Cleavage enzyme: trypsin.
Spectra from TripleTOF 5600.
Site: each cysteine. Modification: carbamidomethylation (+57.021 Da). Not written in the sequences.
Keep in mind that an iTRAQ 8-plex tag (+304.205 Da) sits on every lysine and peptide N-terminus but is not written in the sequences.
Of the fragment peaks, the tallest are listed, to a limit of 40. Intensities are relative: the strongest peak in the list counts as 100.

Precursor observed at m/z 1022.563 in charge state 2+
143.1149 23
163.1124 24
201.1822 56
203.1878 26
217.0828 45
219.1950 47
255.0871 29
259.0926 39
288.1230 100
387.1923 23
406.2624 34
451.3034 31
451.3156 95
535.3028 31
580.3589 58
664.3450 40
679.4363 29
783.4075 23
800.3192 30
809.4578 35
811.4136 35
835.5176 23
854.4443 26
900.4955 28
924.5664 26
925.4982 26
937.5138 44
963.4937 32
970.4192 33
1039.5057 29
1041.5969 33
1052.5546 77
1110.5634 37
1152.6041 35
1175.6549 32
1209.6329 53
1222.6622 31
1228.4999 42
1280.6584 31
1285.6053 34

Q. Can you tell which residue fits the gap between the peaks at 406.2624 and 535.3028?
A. It works out to 129.0404, which fits glutamate (E) (residue mass 129.0426).

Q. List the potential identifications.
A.
1. TEEFIDAVAAELK (prob. 98%)

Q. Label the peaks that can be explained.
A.
406.2624 b1
451.3156 y1
535.3028 b2
664.3450 b3
783.4075 a4
811.4136 b4
835.5176 y5
1110.5634 b7
1209.6329 b8
1280.6584 b9